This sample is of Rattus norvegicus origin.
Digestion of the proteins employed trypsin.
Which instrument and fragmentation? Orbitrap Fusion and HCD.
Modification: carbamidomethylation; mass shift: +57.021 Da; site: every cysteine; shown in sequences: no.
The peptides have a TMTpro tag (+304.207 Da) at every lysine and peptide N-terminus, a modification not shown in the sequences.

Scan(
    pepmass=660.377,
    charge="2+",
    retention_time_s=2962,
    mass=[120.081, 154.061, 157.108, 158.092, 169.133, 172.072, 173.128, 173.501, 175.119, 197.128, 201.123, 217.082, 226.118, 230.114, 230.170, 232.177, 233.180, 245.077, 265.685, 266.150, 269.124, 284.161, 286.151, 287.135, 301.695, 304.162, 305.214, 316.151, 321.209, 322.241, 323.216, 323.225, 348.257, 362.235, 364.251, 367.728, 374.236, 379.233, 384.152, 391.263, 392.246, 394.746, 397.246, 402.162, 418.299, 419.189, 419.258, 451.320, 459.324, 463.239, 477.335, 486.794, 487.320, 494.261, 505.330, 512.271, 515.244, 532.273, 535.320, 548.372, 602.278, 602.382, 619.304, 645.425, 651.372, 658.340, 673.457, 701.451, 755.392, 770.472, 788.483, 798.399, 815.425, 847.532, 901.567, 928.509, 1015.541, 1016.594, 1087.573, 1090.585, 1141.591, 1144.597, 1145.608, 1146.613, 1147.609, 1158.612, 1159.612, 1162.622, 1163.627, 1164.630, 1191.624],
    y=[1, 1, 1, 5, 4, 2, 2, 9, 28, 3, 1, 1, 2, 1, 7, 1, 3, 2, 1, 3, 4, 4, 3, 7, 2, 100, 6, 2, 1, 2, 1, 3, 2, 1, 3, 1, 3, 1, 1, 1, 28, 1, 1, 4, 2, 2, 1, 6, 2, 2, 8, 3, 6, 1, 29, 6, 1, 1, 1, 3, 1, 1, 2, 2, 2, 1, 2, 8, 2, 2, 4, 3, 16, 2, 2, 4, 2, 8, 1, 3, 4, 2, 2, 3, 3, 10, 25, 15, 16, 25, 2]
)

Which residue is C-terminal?
Arginine [R].

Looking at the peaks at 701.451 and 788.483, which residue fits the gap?
Observed difference: 87.032. Matching residue: serine (S). Residue mass: 87.032.

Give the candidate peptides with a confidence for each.
SIPVSLDER - 99%

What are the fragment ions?
175.12 [y1 +R]; 304.16 [y2 +E]; 419.19 [y3 +D]; 532.27 [y4 +L]; 619.30 [y5 +S]; 815.43 [y7 +PV]; 928.51 [y8 +I]; 392.25 [b1 +S]; 505.33 [b2 +I]; 602.38 [b3 +P]; 701.45 [b4 +V]; 788.48 [b5 +S]; 901.57 [b6 +L]; 1016.59 [b7 +D]; 157.11 [y1-H2O]; 158.09 [y1-NH3]; 286.15 [y2-H2O]; 287.14 [y2-NH3]; 402.16 [y3-NH3]; 515.24 [y4-NH3]; 602.28 [y5-NH3]; 798.40 [y7-NH3]; 487.32 [b2-H2O]; 770.47 [b5-H2O]; 364.25 [a1]; 477.34 [a2]; 673.46 [a4]; 651.37 [precursor-H2O²⁺]; 169.13 [int. PV-CO]; 173.13 [int. SL-CO]; 197.13 [int. PV]; 201.12 [int. SL]; 217.08 [int. DE-CO]; 245.08 [int. DE]; 266.15 [int. PVS-H2O]; 284.16 [int. PVS]; 316.15 [int. SLD]; 397.25 [int. IPVS]; 512.27 [int. PVSLD]; 305.21 [tag ion]